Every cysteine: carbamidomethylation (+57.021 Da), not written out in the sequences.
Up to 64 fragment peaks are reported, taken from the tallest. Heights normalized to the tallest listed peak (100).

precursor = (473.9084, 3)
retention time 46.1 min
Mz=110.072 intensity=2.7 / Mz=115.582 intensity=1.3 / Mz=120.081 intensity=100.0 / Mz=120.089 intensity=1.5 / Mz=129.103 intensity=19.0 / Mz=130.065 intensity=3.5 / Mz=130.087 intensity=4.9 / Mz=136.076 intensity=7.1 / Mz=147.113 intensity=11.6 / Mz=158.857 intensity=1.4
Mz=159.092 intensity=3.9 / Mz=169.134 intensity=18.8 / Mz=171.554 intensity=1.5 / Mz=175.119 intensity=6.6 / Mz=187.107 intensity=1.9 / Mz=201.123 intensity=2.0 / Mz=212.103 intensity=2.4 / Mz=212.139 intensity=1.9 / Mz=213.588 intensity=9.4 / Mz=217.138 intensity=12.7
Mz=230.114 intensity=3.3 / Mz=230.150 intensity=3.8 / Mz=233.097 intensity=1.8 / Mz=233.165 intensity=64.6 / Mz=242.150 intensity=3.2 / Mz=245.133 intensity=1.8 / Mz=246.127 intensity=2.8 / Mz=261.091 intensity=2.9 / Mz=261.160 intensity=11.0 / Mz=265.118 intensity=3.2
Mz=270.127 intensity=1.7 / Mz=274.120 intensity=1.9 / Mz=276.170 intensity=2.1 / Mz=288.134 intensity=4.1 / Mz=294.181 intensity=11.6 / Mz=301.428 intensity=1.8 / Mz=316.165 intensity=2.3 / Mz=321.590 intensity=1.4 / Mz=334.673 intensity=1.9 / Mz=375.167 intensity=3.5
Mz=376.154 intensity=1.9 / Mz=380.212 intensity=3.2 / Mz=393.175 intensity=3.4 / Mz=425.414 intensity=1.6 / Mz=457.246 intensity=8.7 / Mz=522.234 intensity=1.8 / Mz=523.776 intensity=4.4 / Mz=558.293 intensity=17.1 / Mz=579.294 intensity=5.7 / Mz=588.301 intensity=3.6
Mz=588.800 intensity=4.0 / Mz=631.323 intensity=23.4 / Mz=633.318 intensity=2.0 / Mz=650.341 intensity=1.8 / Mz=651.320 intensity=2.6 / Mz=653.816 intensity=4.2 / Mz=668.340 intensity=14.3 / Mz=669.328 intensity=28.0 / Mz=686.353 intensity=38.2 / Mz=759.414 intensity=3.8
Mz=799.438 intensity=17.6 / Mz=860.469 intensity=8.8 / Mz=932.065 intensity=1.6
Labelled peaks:
m/z 175.12: y1 +R
m/z 631.32: y5
m/z 316.17: y5^2+
m/z 759.41: y6 +K
m/z 380.21: y6^2+
m/z 860.47: y7 +T
m/z 523.78: y8^2+ +W
m/z 588.30: y9^2+ +E
m/z 653.82: y10^2+ +M
m/z 245.13: b2 +LM
m/z 579.29: y9-H2O^2+
m/z 217.14: a2
m/z 159.09: imm(W)
m/z 588.80: y9^2+ isotope
Best candidate: LMEWTKPEVMR (secure, 99%)
Elemental formula: C63H102N16O17S2 | Calculated mass: 1418.7050 Da | Bonds covered: 7 of 10 | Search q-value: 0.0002 | From protein: Serpin B6 (serpinb14, E7EXC4) | Measured neutral mass: 1418.703 Da

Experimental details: Sample organism: Danio rerio. The sample: material: gastrointestinal tract. Proteins were proteolysed with trypsin. The measurements used Q Exactive HF as the mass spectrometer and HCD for fragmentation.